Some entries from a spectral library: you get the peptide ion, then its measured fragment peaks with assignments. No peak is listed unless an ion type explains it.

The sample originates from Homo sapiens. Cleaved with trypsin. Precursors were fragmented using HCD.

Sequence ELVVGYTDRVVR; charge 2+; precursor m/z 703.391
    m/z:112.087; h:3; id:imm(R-NH3)
    m/z:136.075; h:5; id:imm(Y)
    m/z:157.108; h:3; id:y1-H2O+
    m/z:158.092; h:3; id:y1-NH3+
    m/z:171.149; h:7; id:internal VV-CO
    m/z:175.119; h:71; id:y1+
    m/z:185.165; h:4; id:internal LV-CO
    m/z:199.144; h:4; id:internal VV
    m/z:213.159; h:4; id:internal LV
    m/z:215.139; h:51; id:a2+
    m/z:225.122; h:10; id:b2-H2O+
    m/z:243.133; h:87; id:b2+
    m/z:274.186; h:7; id:y2+
    m/z:324.190; h:19; id:b3-H2O+
    m/z:342.202; h:48; id:b3+
    m/z:355.245; h:2; id:y3-H2O+
    m/z:373.255; h:16; id:y3+
    m/z:413.277; h:2; id:a4+
    m/z:423.260; h:4; id:b4-H2O+
    m/z:441.269; h:4; id:b4+
    m/z:454.750; h:2; id:y7++
    m/z:480.281; h:4; id:b5-H2O+
    m/z:483.259; h:10; id:y8++
    m/z:498.290; h:3; id:b5+
    m/z:512.329; h:11; id:y4-NH3+
    m/z:524.283; h:3; id:y9-NH3++
    m/z:529.356; h:56; id:y4+
    m/z:532.796; h:21; id:y9++
    m/z:573.812; h:3; id:y10-NH3++
    m/z:582.329; h:19; id:y10++
    m/z:627.357; h:5; id:y5-NH3+
    m/z:638.870; h:40; id:y11++
    m/z:644.375; h:1; id:y5+
    m/z:661.353; h:1; id:b6+
    m/z:694.387; h:100; id:precursor-H2O++
    m/z:727.425; h:1; id:y6-H2O+
    m/z:728.405; h:16; id:y6-NH3+
    m/z:745.426; h:2; id:y6+
    m/z:877.422; h:7; id:b8+
    m/z:890.474; h:5; id:y7-H2O+
    m/z:891.470; h:13; id:y7-NH3+
    m/z:908.486; h:8; id:y7+
    m/z:947.510; h:9; id:y8-H2O+
    m/z:948.488; h:72; id:y8-NH3+
    m/z:965.514; h:13; id:y8+
    m/z:1033.529; h:5; id:b9+
    m/z:1046.573; h:6; id:y9-H2O+
    m/z:1047.558; h:43; id:y9-NH3+
    m/z:1064.581; h:12; id:y9+
    m/z:1104.606; h:4; id:a10+
    m/z:1132.597; h:6; id:b10+
    m/z:1145.639; h:2; id:y10-H2O+
    m/z:1146.623; h:13; id:y10-NH3+
    m/z:1163.658; h:3; id:y10+
    m/z:1203.667; h:20; id:a11+
    m/z:1213.661; h:4; id:b11-H2O+
    m/z:1231.667; h:34; id:b11+
Reliability: 99%

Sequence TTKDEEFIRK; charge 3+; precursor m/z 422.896
    m/z:102.055; h:28; id:imm(E)
    m/z:120.081; h:60; id:imm(F)
    m/z:129.102; h:100; id:y1-H2O+
    m/z:130.086; h:53; id:y1-NH3+
    m/z:147.113; h:16; id:y1+
    m/z:157.097; h:21; id:b3-H2O++
    m/z:175.107; h:35; id:a2+
    m/z:203.103; h:20; id:b2+
    m/z:208.652; h:4; id:y3++
    m/z:212.139; h:8; id:internal TK-H2O
    m/z:217.082; h:6; id:internal DE-CO
    m/z:230.150; h:14; id:internal TK
    m/z:244.129; h:8; id:internal KD
    m/z:245.077; h:6; id:internal DE
    m/z:282.187; h:38; id:y4++
    m/z:303.214; h:25; id:y2+
    m/z:337.703; h:17; id:y5-H2O++
    m/z:345.177; h:5; id:internal TKD
    m/z:346.708; h:5; id:y5++
    m/z:373.172; h:5; id:internal KDE
    m/z:389.210; h:14; id:y9+++
    m/z:411.225; h:15; id:y6++
    m/z:416.298; h:57; id:y3+
    m/z:416.890; h:19; id:precursor-H2O+++
    m/z:428.213; h:7; id:b4-H2O+
    m/z:446.224; h:10; id:b4+
    m/z:459.736; h:5; id:y7-H2O++
    m/z:460.232; h:7; id:y7-NH3++
    m/z:468.743; h:36; id:y7++
    m/z:474.220; h:5; id:b8-NH3++
    m/z:502.211; h:7; id:internal KDEE
    m/z:523.787; h:10; id:y8-H2O++
    m/z:524.280; h:17; id:y8-NH3++
    m/z:532.790; h:85; id:y8++
    m/z:557.255; h:8; id:b5-H2O+
    m/z:563.365; h:59; id:y4+
    m/z:574.308; h:14; id:y9-H2O++
    m/z:575.262; h:13; id:b5+
    m/z:583.313; h:59; id:y9++
    m/z:674.399; h:6; id:y5-H2O+
    m/z:686.298; h:6; id:b6-H2O+
    m/z:692.410; h:20; id:y5+
    m/z:704.309; h:14; id:b6+
    m/z:803.440; h:4; id:y6-H2O+
    m/z:821.454; h:20; id:y6+
    m/z:918.468; h:9; id:y7-H2O+
    m/z:936.478; h:55; id:y7+
Reliability: 99%

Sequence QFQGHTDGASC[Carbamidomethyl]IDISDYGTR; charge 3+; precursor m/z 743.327
    m/z:101.071; h:12; id:a1+
    m/z:110.071; h:5; id:imm(H)
    m/z:120.080; h:15; id:imm(F)
    m/z:133.043; h:20; id:imm(C(cam))
    m/z:136.075; h:25; id:imm(Y)
    m/z:158.092; h:3; id:y1-NH3+
    m/z:159.076; h:6; id:internal AS
    m/z:175.118; h:24; id:y1+
    m/z:201.123; h:13; id:internal IS
    m/z:229.117; h:5; id:internal ID
    m/z:246.126; h:6; id:internal C[Carbamidomethyl]I-CO
    m/z:248.069; h:10; id:internal SC[Carbamidomethyl]
    m/z:248.138; h:5; id:a2+
    m/z:274.119; h:3; id:internal C[Carbamidomethyl]I
    m/z:276.133; h:4; id:b2+
    m/z:333.187; h:11; id:y3+
    m/z:389.148; h:11; id:internal C[Carbamidomethyl]ID
    m/z:427.182; h:4; id:b8-H2O++
    m/z:427.673; h:3; id:b8-NH3++
    m/z:462.698; h:4; id:b9-H2O++
    m/z:463.196; h:5; id:b9-NH3++
    m/z:476.182; h:6; id:internal SC[Carbamidomethyl]ID
    m/z:479.222; h:3; id:y4-NH3+
    m/z:496.249; h:47; id:y4+
    m/z:506.215; h:10; id:b10-H2O++
    m/z:506.714; h:10; id:b10-H2O++ 13C
    m/z:586.228; h:6; id:b11-H2O++
    m/z:611.276; h:22; id:y5+
    m/z:681.307; h:3; id:b6-H2O+
    m/z:698.310; h:84; id:y6+
    m/z:700.290; h:13; id:b13-H2O++
    m/z:700.784; h:15; id:b13-NH3++
    m/z:811.388; h:36; id:y7+
    m/z:854.341; h:13; id:b8-NH3+
    m/z:924.384; h:11; id:b9-H2O+
    m/z:925.374; h:15; id:b9-NH3+
    m/z:926.417; h:100; id:y8+
    m/z:942.408; h:6; id:b9+
    m/z:1011.416; h:4; id:b10-H2O+
    m/z:1012.416; h:13; id:b10-NH3+
    m/z:1029.431; h:6; id:b10+
    m/z:1039.501; h:29; id:y9+
Reliability: 99%

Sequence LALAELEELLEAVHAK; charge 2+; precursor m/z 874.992
    m/z:110.071; h:18; id:imm(H)
    m/z:129.102; h:17; id:y1-H2O+
    m/z:130.086; h:8; id:y1-NH3+
    m/z:147.112; h:17; id:y1+
    m/z:157.134; h:29; id:a2+
    m/z:185.128; h:100; id:b2+
    m/z:199.181; h:13; id:internal LL-CO
    m/z:201.086; h:7; id:internal AE
    m/z:209.103; h:17; id:internal HA
    m/z:215.139; h:7; id:internal EL-CO
    m/z:218.150; h:12; id:y2+
    m/z:227.174; h:8; id:internal LL
    m/z:243.135; h:29; id:internal EL
    m/z:256.164; h:12; id:internal ALA
    m/z:298.212; h:90; id:b3+
    m/z:314.171; h:48; id:internal LAE
    m/z:341.254; h:13; id:a4+
    m/z:355.208; h:81; id:y3+
    m/z:369.253; h:24; id:b4+
    m/z:385.209; h:43; id:internal ALAE
    m/z:454.277; h:36; id:y4+
    m/z:470.295; h:13; id:a5+
    m/z:498.289; h:66; id:b5+
    m/z:525.315; h:39; id:y5+
    m/z:611.376; h:26; id:b6+
    m/z:654.353; h:69; id:y6+
    m/z:740.409; h:9; id:b7+
    m/z:767.432; h:77; id:y7+
    m/z:869.466; h:14; id:b8+
    m/z:880.517; h:77; id:y8+
    m/z:982.538; h:14; id:b9+
    m/z:1009.569; h:71; id:y9+
    m/z:1120.595; h:13; id:y10-H2O+
    m/z:1138.619; h:82; id:y10+
    m/z:1251.690; h:71; id:y11+
    m/z:1380.727; h:63; id:y12+
    m/z:1451.774; h:40; id:y13+
Reliability: 99%

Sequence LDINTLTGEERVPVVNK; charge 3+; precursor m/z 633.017
    m/z:102.055; h:12; id:imm(E)
    m/z:129.102; h:90; id:y1-H2O+
    m/z:130.086; h:30; id:y1-NH3+
    m/z:147.112; h:44; id:y1+
    m/z:169.133; h:15; id:internal VP-CO
    m/z:187.143; h:29; id:internal TL-CO
    m/z:188.102; h:15; id:internal NT-CO
    m/z:197.128; h:20; id:internal VP
    m/z:198.087; h:19; id:internal NT-H2O
    m/z:200.139; h:17; id:internal IN-CO
    m/z:201.123; h:94; id:a2+
    m/z:211.107; h:11; id:b2-H2O+
    m/z:215.139; h:23; id:internal TL
    m/z:216.097; h:34; id:internal NT
    m/z:228.133; h:30; id:internal IN
    m/z:229.118; h:100; id:b2+
    m/z:243.144; h:10; id:y2-H2O+
    m/z:244.128; h:26; id:y2-NH3+
    m/z:261.155; h:84; id:y2+
    m/z:296.196; h:11; id:internal VPV
    m/z:311.170; h:20; id:internal INT-H2O
    m/z:329.181; h:25; id:internal INT
    m/z:342.202; h:12; id:b3+
    m/z:343.160; h:9; id:internal DIN
    m/z:360.223; h:35; id:y3+
    m/z:444.208; h:13; id:internal DINT
    m/z:539.282; h:8; id:b5-H2O+
    m/z:556.344; h:47; id:y5+
    m/z:563.813; h:13; id:y10++
    m/z:614.336; h:42; id:y11++
    m/z:670.879; h:35; id:y12++
    m/z:712.398; h:9; id:y13-H2O++
    m/z:712.897; h:15; id:y13-H2O++ 13C
    m/z:721.402; h:39; id:y13++
    m/z:769.419; h:24; id:b14++
    m/z:769.915; h:37; id:y14-NH3++
    m/z:778.424; h:45; id:y14++
    m/z:811.509; h:9; id:y7+
    m/z:826.455; h:11; id:y15-NH3++
    m/z:834.964; h:25; id:y15++
    m/z:883.969; h:9; id:y16-NH3++
    m/z:892.479; h:14; id:y16++
    m/z:940.548; h:13; id:y8+
    m/z:1126.618; h:46; id:y10+
    m/z:1210.636; h:14; id:y11-NH3+
    m/z:1227.665; h:73; id:y11+
    m/z:1340.756; h:17; id:y12+
Reliability: 99%